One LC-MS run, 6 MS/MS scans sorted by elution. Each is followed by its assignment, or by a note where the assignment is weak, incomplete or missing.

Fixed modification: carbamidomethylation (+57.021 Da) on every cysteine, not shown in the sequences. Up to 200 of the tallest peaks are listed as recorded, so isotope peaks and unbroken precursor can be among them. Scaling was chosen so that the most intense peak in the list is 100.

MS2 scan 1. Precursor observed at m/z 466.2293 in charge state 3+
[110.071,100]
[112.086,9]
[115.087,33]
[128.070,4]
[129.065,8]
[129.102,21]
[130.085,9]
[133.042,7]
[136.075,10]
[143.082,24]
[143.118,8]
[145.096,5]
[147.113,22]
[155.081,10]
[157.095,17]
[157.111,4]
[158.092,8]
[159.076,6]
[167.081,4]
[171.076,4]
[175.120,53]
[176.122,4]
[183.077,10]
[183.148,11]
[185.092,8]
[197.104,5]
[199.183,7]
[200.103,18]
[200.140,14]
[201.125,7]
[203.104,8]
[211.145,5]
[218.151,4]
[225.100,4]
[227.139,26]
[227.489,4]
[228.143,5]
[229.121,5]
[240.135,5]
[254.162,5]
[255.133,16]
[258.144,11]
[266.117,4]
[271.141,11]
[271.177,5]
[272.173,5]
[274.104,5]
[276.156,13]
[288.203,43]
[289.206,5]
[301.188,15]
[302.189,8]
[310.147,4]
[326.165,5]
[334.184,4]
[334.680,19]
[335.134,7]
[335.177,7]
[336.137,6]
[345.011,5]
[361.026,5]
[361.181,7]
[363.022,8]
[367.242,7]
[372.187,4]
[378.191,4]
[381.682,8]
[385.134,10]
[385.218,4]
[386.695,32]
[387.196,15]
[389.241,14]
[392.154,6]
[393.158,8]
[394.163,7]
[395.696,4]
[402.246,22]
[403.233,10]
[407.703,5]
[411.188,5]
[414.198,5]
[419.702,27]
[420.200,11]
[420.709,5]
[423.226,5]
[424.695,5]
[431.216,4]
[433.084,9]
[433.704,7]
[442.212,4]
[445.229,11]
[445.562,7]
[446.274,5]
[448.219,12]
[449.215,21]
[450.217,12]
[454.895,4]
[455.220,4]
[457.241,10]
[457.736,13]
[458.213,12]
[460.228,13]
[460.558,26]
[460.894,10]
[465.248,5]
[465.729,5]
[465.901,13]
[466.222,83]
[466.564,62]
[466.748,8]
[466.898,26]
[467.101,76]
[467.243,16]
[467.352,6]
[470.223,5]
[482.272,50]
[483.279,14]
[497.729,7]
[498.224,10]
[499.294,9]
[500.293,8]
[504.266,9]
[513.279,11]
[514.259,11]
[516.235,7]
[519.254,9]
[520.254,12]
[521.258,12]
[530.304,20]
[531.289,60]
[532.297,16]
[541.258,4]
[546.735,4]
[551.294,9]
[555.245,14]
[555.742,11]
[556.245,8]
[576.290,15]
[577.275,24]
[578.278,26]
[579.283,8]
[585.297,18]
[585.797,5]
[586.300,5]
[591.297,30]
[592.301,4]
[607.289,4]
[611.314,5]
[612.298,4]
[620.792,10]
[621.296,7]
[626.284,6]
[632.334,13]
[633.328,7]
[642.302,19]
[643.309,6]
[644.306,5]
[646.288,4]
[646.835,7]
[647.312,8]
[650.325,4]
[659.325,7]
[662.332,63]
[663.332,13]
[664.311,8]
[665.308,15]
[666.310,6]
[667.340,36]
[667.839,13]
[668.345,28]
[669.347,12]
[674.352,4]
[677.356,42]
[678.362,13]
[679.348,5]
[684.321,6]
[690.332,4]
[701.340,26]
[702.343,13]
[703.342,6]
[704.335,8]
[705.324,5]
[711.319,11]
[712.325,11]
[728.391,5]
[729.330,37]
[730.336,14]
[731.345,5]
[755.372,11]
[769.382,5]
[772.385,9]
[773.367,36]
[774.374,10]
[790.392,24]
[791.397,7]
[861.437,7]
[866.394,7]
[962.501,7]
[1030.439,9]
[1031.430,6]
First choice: RPIDCSHQN(+0.98)LR
Certainty: 0.95
Alternatives: -
Bond coverage: 10 of 10
Protein: Alpha-2-macroglobulin like 1 (A2ML1, F1MB32)
Annotation: 110.071 [imm H], 112.086 [imm R-NH3], 133.042 [imm C(cam)], 158.092 [y1-NH3], 175.120 [y1], 176.122 [y1 13C], 254.162 [b2], 271.177 [y2-NH3], 288.203 [y2], 289.206 [y2 13C], 326.165 [y5-NH3^2], 334.680 [y5^2], 367.242 [b3], 378.191 [y6^2], 385.218 [y3-H2O], 403.233 [y3], 414.198 [y10^3], 424.695 [b7-H2O^2], 433.704 [b7^2], 458.213 [y7^2], 460.228 [p-H2O^3], 460.558 [p-NH3^3], 460.894 [p-NH3^3 13C], 482.272 [b4], 483.279 [b4 13C], 497.729 [b8^2], 513.279 [y4-H2O], 514.259 [y4-NH3], 531.289 [y4], 532.297 [y4 13C], 546.735 [b9-NH3^2], 555.245 [b9^2], 555.742 [b9^2 13C], 556.245 [b9^2 13C2], 620.792 [y10^2], 621.296 [y10^2 13C], 642.302 [b5], 643.309 [b5 13C], 701.340 [a6], 702.343 [a6 13C], 703.342 [a6 13C2], 711.319 [b6-H2O], 729.330 [b6], 730.336 [b6 13C], 731.345 [b6 13C2], 755.372 [y6], 866.394 [b7], 1030.439 [y8]

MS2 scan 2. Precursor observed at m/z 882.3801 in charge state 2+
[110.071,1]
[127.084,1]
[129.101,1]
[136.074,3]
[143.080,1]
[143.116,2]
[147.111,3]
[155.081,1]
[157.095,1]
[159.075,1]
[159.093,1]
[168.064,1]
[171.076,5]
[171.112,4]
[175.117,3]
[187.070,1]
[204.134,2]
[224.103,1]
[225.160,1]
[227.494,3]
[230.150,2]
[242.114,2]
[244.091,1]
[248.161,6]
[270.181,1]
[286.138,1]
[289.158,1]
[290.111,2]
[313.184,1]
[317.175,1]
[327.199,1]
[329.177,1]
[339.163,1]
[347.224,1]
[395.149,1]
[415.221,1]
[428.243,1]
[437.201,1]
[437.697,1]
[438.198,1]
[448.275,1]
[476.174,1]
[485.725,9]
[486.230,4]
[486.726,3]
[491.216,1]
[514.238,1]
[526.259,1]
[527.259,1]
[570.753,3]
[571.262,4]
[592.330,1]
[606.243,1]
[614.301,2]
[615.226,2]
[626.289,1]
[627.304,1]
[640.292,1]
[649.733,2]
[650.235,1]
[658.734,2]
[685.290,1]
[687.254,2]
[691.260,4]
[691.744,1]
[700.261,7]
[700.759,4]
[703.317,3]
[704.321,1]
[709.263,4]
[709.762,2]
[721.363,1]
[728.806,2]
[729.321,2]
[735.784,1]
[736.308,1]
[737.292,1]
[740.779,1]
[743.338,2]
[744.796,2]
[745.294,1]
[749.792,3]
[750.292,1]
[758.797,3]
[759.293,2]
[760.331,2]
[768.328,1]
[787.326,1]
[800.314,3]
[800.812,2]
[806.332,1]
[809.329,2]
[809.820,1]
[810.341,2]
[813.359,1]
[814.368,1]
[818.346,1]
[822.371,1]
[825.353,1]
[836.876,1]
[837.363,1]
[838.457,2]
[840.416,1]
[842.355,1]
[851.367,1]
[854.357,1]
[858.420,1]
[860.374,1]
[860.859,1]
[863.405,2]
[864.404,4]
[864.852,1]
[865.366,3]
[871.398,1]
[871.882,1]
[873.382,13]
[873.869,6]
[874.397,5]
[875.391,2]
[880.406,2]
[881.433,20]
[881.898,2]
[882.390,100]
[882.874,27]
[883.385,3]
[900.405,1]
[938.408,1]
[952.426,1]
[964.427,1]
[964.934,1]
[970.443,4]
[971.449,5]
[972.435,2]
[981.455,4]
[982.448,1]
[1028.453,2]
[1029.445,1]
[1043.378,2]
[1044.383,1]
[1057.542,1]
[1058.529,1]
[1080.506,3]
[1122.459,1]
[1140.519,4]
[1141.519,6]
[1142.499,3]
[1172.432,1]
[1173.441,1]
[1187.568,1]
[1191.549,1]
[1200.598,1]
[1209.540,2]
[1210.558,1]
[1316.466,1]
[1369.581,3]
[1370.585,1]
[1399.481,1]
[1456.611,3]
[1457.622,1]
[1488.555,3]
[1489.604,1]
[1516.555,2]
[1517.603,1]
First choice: GSYSCEVTHEGSTVTK plus a sodium ion in place of a proton (+21.982 Da), site not determined
Certainty: 0.90
Alternatives: -
Annotation: 110.071 [imm H], 129.101 [y1-H2O], 136.074 [imm Y], 147.111 [y1], 230.150 [y2-H2O], 248.161 [y2], 290.111 [b3-H2O], 347.224 [y3], 395.149 [b4], 448.275 [y4], 592.330 [y6], 615.226 [b11^2], 649.733 [b12-H2O^2], 650.235 [b12-H2O^2 13C], 658.734 [b12^2], 685.290 [y12^2], 700.261 [b13-H2O^2], 700.759 [b13-H2O^2 13C], 709.263 [b13^2], 709.762 [b13^2 13C], 721.363 [y7], 728.806 [y13^2], 749.792 [b14-H2O^2], 750.292 [b14-H2O^2 13C], 758.797 [b14^2], 759.293 [b14^2 13C], 800.314 [b15-H2O^2], 800.812 [b15-H2O^2 13C], 809.329 [b15^2], 810.341 [y14^2], 840.416 [y8-H2O], 858.420 [y8], 873.382 [p-H2O^2], 873.869 [p-NH3^2], 1043.378 [b9], 1044.383 [b9 13C], 1058.529 [y10], 1172.432 [b10], 1173.441 [b10 13C], 1191.549 [y11-H2O], 1209.540 [y11], 1316.466 [b12], 1369.581 [y12], 1370.585 [y12 13C], 1399.481 [b13-H2O], 1456.611 [y13], 1457.622 [y13 13C]

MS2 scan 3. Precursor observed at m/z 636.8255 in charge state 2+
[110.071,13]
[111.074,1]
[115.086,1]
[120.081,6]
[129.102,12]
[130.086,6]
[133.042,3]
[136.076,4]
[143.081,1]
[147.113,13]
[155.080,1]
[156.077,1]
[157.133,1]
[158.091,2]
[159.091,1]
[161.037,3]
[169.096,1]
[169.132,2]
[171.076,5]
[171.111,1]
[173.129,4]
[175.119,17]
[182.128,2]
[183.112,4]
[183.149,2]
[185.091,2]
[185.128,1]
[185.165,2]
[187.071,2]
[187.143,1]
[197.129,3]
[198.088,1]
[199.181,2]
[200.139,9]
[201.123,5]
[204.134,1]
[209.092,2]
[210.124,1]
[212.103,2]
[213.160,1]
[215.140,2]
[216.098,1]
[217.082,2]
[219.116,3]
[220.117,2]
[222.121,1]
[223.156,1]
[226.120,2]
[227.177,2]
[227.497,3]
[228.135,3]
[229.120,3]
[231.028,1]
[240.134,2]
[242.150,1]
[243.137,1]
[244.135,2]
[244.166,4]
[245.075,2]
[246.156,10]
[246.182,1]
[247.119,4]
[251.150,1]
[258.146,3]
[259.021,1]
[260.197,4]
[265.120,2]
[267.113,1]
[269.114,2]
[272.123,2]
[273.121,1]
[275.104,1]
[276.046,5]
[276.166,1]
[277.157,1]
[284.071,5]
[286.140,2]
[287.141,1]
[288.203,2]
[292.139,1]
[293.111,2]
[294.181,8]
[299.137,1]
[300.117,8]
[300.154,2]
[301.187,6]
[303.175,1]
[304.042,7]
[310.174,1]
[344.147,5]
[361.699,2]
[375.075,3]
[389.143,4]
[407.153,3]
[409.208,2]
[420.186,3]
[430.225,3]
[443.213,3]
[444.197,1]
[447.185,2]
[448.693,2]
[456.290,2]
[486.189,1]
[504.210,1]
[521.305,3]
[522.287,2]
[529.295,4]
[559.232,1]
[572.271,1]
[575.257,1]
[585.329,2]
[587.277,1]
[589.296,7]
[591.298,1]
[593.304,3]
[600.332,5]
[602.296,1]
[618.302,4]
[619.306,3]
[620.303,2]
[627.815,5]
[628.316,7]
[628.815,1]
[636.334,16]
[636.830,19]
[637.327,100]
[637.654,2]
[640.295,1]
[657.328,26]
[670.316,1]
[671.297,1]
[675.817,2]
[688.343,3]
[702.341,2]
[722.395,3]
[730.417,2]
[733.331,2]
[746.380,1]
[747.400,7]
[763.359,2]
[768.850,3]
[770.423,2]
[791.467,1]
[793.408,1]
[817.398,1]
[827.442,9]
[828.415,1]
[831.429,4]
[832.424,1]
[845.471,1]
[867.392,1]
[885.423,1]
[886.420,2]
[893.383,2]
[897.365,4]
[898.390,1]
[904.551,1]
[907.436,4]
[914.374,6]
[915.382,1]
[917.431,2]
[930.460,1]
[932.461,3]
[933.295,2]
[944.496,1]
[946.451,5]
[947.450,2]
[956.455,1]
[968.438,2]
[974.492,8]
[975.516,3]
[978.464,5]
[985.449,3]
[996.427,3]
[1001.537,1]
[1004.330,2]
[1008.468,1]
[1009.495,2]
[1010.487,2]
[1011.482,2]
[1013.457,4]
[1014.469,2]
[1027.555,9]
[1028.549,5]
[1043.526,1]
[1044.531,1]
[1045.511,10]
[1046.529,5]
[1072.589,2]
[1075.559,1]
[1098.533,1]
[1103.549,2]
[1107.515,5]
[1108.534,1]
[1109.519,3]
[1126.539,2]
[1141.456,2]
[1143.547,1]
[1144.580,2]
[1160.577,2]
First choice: QVVDSAYEVIK, carrying a sodium ion in place of a proton (+21.982 Da) at an undetermined site
Certainty: 0.90
Alternatives: -
Annotation: 129.102 [y1-H2O], 130.086 [y1-NH3], 136.076 [imm Y], 147.113 [y1], 200.139 [a2], 210.124 [b2-H2O], 228.135 [b2], 260.197 [y2], 310.174 [b3-NH3], 627.815 [p-H2O^2], 628.316 [p-NH3^2], 628.815 [p-NH3^2 13C], 636.830 [p^2], 763.359 [b7], 831.429 [y7], 832.424 [y7 13C], 897.365 [b8-NH3], 914.374 [b8], 915.382 [b8 13C], 946.451 [y8], 947.450 [y8 13C], 996.427 [b9-NH3], 1013.457 [b9], 1014.469 [b9 13C], 1045.511 [y9], 1108.534 [b10-H2O], 1109.519 [b10-NH3], 1126.539 [b10], 1144.580 [y10]

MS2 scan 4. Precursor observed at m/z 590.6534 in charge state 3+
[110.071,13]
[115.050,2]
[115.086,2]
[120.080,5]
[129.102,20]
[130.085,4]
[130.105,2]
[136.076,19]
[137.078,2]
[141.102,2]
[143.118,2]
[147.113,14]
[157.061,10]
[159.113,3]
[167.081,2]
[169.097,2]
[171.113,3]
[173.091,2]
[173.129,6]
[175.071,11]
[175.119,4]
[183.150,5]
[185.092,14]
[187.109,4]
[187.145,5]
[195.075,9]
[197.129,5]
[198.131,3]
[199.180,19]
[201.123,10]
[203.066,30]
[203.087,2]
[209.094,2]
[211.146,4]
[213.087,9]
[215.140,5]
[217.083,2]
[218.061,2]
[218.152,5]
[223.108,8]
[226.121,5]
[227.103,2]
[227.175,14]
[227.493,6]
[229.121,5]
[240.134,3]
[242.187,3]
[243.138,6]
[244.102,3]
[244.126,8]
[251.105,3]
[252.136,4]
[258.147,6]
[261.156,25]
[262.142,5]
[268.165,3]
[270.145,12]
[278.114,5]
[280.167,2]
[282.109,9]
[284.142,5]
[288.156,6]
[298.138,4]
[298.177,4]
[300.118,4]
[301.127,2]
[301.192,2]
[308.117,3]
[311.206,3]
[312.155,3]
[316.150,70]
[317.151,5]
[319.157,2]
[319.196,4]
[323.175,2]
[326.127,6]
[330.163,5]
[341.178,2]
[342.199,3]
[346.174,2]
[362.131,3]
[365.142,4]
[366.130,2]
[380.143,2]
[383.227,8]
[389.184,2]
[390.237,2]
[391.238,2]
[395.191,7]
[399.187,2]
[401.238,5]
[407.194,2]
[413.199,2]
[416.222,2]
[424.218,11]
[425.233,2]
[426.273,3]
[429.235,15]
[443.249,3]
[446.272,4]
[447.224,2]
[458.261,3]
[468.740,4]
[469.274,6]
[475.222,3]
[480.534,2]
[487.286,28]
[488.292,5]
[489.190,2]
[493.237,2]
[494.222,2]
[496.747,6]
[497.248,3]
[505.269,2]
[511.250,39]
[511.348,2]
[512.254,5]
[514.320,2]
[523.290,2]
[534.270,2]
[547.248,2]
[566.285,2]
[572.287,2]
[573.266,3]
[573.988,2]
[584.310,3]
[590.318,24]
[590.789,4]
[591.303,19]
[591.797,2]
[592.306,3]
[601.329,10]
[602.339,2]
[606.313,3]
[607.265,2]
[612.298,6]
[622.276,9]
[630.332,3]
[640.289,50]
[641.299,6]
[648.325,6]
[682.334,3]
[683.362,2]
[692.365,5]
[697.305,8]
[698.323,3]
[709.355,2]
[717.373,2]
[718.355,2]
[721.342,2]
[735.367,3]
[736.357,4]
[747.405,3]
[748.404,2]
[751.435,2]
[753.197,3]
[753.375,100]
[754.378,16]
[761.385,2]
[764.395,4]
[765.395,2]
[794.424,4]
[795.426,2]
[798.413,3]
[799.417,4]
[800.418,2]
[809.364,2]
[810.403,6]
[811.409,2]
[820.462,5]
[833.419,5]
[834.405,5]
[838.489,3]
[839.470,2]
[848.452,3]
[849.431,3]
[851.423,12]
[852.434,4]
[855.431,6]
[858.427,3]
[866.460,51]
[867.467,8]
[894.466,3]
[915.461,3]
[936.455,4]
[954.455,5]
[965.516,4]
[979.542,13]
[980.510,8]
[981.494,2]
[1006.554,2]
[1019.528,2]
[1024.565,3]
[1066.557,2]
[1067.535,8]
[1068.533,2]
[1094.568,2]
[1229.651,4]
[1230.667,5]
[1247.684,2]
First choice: DPSLKPLS(-18.01)VSYNPATAK
Certainty: 0.75
Alternatives: -
Annotation: 129.102 [y1-H2O], 130.085 [y1-NH3], 130.105 [y1-H2O 13C], 136.076 [imm Y], 137.078 [imm Y 13C], 147.113 [y1], 185.092 [a2], 187.109 [y4-NH3^2], 195.075 [b2-H2O], 201.123 [y2-NH3], 213.087 [b2], 218.152 [y2], 282.109 [b3-H2O], 300.118 [b3], 319.196 [y3], 390.237 [y4], 395.191 [b4-H2O], 413.199 [b4], 469.274 [y5-H2O], 487.286 [y5], 488.292 [y5 13C], 523.290 [b5-H2O], 584.310 [y6-NH3], 601.329 [y6], 717.373 [b14-H2O^2], 751.435 [b7], 764.395 [y7], 765.395 [y7 13C], 820.462 [b8], 833.419 [y8-H2O], 834.405 [y8-NH3], 851.423 [y8], 852.434 [y8 13C], 1006.554 [b10], 1229.651 [y12]

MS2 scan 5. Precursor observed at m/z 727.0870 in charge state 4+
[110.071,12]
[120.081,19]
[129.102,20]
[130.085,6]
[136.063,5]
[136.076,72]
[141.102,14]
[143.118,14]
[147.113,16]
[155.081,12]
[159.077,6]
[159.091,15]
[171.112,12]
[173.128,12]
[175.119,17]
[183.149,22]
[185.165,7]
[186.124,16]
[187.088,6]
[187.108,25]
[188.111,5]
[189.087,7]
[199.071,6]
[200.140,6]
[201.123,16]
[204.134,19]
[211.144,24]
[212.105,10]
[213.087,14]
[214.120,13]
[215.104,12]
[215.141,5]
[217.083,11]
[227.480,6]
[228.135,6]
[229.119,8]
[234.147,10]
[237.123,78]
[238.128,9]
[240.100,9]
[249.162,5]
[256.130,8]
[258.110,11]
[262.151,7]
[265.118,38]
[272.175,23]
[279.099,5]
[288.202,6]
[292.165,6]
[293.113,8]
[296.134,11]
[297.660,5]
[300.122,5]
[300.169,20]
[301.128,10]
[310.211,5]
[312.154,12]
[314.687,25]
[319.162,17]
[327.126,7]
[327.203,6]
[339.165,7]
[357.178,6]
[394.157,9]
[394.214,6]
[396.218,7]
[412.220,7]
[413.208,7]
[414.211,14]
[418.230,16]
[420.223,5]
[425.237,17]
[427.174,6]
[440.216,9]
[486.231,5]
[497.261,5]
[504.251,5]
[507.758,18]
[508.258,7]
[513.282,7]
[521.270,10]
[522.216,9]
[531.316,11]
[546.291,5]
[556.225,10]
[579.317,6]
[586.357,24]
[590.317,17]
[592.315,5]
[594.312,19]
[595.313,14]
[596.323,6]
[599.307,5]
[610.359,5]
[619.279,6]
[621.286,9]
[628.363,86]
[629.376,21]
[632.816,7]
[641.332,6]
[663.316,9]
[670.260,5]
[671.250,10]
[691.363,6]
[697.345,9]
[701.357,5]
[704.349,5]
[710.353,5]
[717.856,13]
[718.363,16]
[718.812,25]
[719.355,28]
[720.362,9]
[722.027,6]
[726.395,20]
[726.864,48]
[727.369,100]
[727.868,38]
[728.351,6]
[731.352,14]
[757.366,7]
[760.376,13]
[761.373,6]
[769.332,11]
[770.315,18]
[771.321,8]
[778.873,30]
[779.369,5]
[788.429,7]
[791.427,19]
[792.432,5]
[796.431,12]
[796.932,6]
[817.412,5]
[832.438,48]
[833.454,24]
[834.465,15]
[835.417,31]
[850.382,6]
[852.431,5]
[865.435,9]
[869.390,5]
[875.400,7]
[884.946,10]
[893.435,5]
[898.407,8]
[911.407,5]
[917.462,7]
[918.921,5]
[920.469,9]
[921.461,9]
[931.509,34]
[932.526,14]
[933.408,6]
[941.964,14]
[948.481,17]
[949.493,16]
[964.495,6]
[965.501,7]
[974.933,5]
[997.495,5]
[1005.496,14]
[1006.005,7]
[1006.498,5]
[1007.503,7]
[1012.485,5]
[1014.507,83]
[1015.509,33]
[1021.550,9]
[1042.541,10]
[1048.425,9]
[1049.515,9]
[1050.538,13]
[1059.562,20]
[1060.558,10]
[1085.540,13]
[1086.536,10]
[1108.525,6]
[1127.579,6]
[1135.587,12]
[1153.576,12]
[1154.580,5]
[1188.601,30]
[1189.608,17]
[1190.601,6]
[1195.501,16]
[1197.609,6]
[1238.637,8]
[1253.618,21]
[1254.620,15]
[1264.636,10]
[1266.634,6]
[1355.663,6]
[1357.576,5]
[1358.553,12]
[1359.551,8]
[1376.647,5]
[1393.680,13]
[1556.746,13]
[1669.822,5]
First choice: GTHMEN(+0.98)VYDFYKPDVTSEYPLVDGK
Certainty: 0.95
Alternatives: -
Bond coverage: 18 of 24
Protein: Hydroxymethylglutaryl-CoA synthase, mitochondrial (HMGCS2, Q2KIE6)
Annotation: 110.071 [imm H], 120.081 [imm F], 129.102 [y1-H2O], 130.085 [y1-NH3], 136.076 [imm Y], 147.113 [y1], 159.077 [b2], 186.124 [y2-H2O], 187.108 [y2-NH3], 188.111 [y2-NH3 13C], 204.134 [y2], 296.134 [b3], 310.211 [int(PLV)], 312.154 [int(PDV)], 314.687 [y6^2], 319.162 [y3], 327.126 [b6-H2O^2], 396.218 [y7^2], 418.230 [y4], 425.237 [int(PLVD)], 427.174 [b4], 504.251 [y9^2], 531.316 [y5], 556.225 [b5], 610.359 [y6-H2O], 628.363 [y6], 671.250 [b6], 701.357 [y13-H2O^2], 710.353 [y13^2], 770.315 [b7], 771.321 [b7 13C], 791.427 [y7], 792.432 [y7 13C], 920.469 [y8], 1007.503 [y9], 1048.425 [b9], 1358.553 [b11], 1359.551 [b11 13C]

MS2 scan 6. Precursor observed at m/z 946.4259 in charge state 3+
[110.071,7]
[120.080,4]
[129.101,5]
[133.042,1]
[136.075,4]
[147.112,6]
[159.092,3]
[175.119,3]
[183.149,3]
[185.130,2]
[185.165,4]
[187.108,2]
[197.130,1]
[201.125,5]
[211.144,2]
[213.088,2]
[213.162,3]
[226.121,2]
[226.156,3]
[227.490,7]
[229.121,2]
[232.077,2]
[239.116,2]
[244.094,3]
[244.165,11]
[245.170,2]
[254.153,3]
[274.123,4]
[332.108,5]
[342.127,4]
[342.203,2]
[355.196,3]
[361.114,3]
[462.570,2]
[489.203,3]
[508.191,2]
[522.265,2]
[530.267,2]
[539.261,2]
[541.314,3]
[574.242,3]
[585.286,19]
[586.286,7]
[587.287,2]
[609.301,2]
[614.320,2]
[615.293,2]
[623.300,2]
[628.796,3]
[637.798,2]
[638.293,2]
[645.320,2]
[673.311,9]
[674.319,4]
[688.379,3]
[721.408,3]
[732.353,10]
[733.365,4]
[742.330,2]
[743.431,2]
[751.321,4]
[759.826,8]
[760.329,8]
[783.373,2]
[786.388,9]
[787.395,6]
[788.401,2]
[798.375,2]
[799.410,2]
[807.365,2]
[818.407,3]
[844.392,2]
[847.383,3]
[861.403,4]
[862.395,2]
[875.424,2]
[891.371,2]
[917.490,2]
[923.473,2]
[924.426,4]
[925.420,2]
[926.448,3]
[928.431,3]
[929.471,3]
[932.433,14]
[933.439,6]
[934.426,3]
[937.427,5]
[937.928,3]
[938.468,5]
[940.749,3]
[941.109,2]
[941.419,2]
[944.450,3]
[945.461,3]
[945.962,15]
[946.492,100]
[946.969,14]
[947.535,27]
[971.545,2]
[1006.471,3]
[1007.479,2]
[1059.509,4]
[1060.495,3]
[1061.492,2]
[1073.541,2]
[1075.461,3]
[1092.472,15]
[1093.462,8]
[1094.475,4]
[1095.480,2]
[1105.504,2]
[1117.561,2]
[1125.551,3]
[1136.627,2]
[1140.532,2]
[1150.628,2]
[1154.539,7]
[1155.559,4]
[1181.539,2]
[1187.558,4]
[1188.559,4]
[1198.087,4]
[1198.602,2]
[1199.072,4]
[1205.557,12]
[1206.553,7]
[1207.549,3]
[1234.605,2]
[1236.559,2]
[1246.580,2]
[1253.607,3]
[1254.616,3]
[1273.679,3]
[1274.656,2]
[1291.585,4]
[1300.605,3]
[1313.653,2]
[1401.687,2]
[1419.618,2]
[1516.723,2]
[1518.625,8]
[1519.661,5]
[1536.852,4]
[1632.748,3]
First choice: LCYHVLGTDQSEDILCAEFPDEPK with an M+1 precursor
Certainty: 0.85
Alternatives: -
Bond coverage: 18 of 23
Protein: Prolyl endopeptidase (PREP, Q9XTA2)
Annotation: 110.071 [imm H], 120.080 [imm F], 129.101 [y1-H2O], 133.042 [imm C(cam)], 136.075 [imm Y], 147.112 [y1], 187.108 [y3^2], 213.088 [int(PD)], 226.156 [y2-H2O], 232.077 [int(CA)], 244.094 [int(DQ)], 244.165 [y2], 245.170 [y2 13C], 274.123 [b2], 332.108 [int(SED)], 342.127 [int(PDE)], 342.203 [int(DIL)], 355.196 [y3-H2O], 361.114 [int(CAE)], 574.242 [b4], 585.286 [y5], 586.286 [y5 13C], 587.287 [y5 13C2], 628.796 [b11-H2O^2], 637.798 [b11^2], 645.320 [a5], 673.311 [b5], 674.319 [b5 13C], 732.353 [y6], 751.321 [b13-NH3^2], 759.826 [b13^2], 760.329 [b13^2 13C], 786.388 [b6], 787.395 [b6 13C], 788.401 [b6 13C2], 807.365 [b14-H2O^2], 861.403 [y7], 926.448 [b8-H2O], 932.433 [y8], 933.439 [y8 13C], 944.450 [b8], 945.461 [b8 13C], 1059.509 [b9], 1075.461 [y9-NH3], 1092.472 [y9], 1187.558 [b10], 1188.559 [b10 13C], 1205.557 [y10], 1206.553 [y10 13C], 1207.549 [y10 13C2], 1300.605 [y11-H2O], 1518.625 [b13]

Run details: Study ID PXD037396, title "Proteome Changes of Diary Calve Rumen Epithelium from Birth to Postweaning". Material from Bos taurus was analysed. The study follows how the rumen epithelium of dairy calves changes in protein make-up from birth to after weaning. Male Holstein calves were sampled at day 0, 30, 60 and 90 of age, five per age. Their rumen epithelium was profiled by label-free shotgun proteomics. Experimental condition: strain: Holstein; material: rumen epithelium. Digestion protease: trypsin. The spectra come from Q Exactive HF, and fragmentation was by HCD.